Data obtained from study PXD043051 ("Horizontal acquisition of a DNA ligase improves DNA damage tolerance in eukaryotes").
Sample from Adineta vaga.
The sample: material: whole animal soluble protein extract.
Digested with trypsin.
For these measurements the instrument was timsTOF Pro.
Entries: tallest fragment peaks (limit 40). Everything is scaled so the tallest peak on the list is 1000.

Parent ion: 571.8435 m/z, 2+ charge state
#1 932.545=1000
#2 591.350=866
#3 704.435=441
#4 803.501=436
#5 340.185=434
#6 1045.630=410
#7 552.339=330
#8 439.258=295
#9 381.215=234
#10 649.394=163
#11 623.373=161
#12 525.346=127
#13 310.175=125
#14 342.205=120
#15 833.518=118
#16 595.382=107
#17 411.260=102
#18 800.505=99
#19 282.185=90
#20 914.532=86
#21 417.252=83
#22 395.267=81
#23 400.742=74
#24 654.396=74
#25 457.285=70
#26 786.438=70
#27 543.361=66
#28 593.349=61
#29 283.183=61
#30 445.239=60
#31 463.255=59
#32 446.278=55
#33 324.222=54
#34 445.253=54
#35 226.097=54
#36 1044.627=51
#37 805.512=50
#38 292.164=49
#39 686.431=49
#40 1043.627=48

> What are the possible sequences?
PIEVLPIAYK [secure, 99%]

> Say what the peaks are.
ion	m/z
y2-H2O	292.164
y2	310.175
b3	340.185
int. IEV	342.205
y3	381.215
int. LPIA	395.267
a4	411.260
b4	439.258
b5	552.339
y5	591.350
b6	649.394
y6	704.435
y7	803.501
b8	833.518
y8-H2O	914.532
y8	932.545
y9	1045.630

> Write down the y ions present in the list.
y2, y3, y5, y6, y7, y8 and y9.